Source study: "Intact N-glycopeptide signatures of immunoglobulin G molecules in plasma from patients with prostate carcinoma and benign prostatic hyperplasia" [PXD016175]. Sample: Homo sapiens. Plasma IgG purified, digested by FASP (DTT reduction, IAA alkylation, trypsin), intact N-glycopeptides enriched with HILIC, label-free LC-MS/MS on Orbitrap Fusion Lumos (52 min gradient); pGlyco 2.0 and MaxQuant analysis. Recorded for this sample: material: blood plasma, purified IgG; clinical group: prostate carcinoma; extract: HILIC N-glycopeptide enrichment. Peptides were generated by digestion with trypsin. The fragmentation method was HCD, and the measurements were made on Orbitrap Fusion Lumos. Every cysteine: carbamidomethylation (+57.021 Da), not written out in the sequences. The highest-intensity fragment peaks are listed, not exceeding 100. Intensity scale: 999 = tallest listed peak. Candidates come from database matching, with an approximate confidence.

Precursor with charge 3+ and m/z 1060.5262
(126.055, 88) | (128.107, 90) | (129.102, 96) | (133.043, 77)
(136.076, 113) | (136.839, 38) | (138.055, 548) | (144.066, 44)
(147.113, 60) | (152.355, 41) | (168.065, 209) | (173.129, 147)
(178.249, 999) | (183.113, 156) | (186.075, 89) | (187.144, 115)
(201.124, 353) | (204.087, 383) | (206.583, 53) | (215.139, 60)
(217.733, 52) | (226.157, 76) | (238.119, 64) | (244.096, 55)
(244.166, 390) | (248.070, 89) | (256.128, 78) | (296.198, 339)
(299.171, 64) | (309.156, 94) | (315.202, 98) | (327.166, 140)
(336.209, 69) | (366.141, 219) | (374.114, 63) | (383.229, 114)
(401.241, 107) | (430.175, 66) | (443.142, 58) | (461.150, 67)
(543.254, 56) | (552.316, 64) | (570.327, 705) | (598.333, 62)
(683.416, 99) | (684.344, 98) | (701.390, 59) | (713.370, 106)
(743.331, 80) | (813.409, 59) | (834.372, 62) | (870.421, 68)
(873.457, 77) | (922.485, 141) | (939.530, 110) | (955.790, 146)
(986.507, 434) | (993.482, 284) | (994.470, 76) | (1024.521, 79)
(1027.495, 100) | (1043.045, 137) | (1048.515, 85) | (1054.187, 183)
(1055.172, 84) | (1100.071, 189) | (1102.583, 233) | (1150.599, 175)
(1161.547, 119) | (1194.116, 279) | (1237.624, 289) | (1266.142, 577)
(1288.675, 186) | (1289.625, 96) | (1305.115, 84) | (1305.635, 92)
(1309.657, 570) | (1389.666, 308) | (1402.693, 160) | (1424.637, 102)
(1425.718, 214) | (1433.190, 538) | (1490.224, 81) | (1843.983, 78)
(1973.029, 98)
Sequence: VTISCTGSSSNIGAGYVVHWYQQLPGTAPK with an M+1 precursor [0.99]
Mods: only the fixed ones
Formula: C141H216N38O44S
Calculated monoisotopic mass: 3177.5553 Da
Matched intensity: 54%
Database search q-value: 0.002
From protein: Probable non-functional immunoglobulin lambda variable 1-50 (IGLV1-50, A0A075B6I6)
Position in protein: 37-66
Taxon: Homo sapiens
Observed mass: 3178.557 Da (M+1 peak)
Order not shown by the fragments: V1-T2, T6-S10, G13-A14, G15-V18, P25-T27
Fragment matches:
129.10  y1-18
133.04  C(cam) immonium
136.08  Y immonium
147.11  y1
173.13  a2
183.11  b2-18
187.14  internal TI-28
201.12  b2
215.14  internal TI
226.16  y2-18
238.12  internal PGT-18
244.17  y2
248.07  internal SC
256.13  internal PGT
296.20  b3-18
299.17  internal IGAG
315.20  y3
327.17  internal PGTA
383.23  b4-18
401.24  b4
543.25  b5-18
552.32  y6-18
570.33  y6
683.42  y7
713.37  y12^2+
922.49  y16^2+
939.53  y9
955.79  y27^3+
986.51  y18^2+
993.48  y28^3+
1043.05  y19^2+
1054.19  p-18^3+
1100.07  y20^2+
1102.58  y10
1288.68  y11
1305.12  b24^2+
1309.66  y25^2+
1389.67  y26^2+
1425.72  y12
1433.19  y27^2+
1843.98  y16